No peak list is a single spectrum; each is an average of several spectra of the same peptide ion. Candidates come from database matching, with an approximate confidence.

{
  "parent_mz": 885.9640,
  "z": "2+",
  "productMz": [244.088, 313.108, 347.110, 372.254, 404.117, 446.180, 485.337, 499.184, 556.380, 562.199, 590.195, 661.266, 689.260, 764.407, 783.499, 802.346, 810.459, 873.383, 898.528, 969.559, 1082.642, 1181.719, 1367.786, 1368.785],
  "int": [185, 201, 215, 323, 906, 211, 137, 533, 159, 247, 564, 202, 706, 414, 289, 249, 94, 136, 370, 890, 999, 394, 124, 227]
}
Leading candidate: DQC[Carbamidomethyl]WVLADNLALKPK
P(correct): 99%
Alternative assignments: none close
Elemental formula: C79H127N21O23S
Calculated mass: 1769.9134 Da
Explained intensity: 88%
Order not shown by the fragments: D1-Q2, N9-L10, K13-K15
Marked peaks:
mz,ion
372.25,y3
485.34,y4
556.38,y5
783.50,y7
898.53,y8
969.56,y9
1082.64,y10
1181.72,y11
1367.79,y12
764.41,y13++
244.09,b2
404.12,b3
590.20,b4
689.26,b5
802.35,b6
873.38,b7
562.20,a4
661.27,a5
347.11,int. C[Carbamidomethyl]W
446.18,int. C[Carbamidomethyl]WV

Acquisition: Taxon: Zea mays. Fragmentation mode: CID.